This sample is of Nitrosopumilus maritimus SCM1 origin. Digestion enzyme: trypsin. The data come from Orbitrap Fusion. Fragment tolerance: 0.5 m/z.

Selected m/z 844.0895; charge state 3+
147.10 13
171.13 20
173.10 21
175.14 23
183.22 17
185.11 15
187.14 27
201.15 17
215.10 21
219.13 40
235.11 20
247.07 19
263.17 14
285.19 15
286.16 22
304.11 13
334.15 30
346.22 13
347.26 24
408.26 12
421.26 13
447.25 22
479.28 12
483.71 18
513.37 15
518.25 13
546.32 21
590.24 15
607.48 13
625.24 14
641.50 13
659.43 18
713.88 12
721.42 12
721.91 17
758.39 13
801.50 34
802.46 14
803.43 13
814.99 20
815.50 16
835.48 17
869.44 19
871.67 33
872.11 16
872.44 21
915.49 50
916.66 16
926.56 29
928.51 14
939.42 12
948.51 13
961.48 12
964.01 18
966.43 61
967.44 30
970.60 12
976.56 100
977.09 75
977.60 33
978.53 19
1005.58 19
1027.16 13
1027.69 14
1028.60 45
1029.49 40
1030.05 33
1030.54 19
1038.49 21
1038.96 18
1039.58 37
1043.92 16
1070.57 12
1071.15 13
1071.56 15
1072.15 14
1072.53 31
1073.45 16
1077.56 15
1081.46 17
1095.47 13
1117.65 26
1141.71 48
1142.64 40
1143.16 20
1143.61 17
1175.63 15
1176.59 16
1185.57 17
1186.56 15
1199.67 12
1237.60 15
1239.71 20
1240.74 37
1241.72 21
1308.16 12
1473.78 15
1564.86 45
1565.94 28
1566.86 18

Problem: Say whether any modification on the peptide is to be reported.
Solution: Affirmative: carbamidomethylation on C12.

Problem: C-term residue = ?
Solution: Lysine, symbol K.

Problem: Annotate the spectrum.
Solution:
- 147.10: y1
- 219.13: a2
- 247.07: b2
- 286.16: b3-H2O
- 304.11: b3
- 408.26: y4
- 479.28: y5
- 814.99: y16++
- 871.67: y17++
- 976.56: y19++
- 1005.58: y10
- 1027.16: y20++
- 1070.57: y21++
- 1199.67: y12

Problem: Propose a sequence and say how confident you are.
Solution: DMGSSTPILGVC(cam)LGHQGIIDAFGGK [0.99]

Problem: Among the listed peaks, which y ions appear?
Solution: y1, y4, y5, y10, y12, y16, y17, y19, y20 and y21.

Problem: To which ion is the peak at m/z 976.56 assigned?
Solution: The peak at m/z 976.56 belongs to y19++, i.e. the last 19 residues (PILGVCLGHQGIIDAFGGK), charge 2+.